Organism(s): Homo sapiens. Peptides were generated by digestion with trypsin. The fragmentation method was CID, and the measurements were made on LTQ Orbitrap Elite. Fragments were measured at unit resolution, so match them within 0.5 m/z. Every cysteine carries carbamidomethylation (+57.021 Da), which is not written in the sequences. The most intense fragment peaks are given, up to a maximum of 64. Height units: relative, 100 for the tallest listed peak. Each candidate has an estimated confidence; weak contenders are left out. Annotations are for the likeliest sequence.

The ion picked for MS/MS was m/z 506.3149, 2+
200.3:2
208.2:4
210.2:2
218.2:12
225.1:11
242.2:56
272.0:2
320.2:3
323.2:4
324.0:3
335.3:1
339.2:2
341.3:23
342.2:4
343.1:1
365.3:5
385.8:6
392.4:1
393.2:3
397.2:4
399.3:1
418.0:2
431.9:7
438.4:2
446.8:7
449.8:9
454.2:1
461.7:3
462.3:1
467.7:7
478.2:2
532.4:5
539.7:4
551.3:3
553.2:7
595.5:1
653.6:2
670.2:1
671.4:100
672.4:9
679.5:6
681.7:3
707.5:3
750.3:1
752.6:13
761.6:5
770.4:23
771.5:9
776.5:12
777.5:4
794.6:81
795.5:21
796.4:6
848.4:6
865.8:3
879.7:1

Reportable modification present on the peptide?
The answer is no.

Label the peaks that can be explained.
218.2  y2
225.1  b2-NH3
242.2  b2
323.2  b3-H2O
341.3  b3
385.8  y7++
449.8  y8++
551.3  b5
671.4  y6
672.4  y6 M+1
679.5  b6
752.6  y7-H2O
770.4  y7
771.5  y7 M+1
776.5  b7-H2O
794.6  b7
795.5  b7 M+1

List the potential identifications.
{"LQVPLKDAK": "confident"}

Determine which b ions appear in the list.
b2, b3, b5, b6 and b7.

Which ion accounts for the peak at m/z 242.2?
The peak at m/z 242.2 comes from b2, that is, the first 2 residues (LQ), charge 1+.

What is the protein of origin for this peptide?
Complement C4-A (C4A, P0C0L4), residues 87 to 95; number of other genes with the same peptide: 1.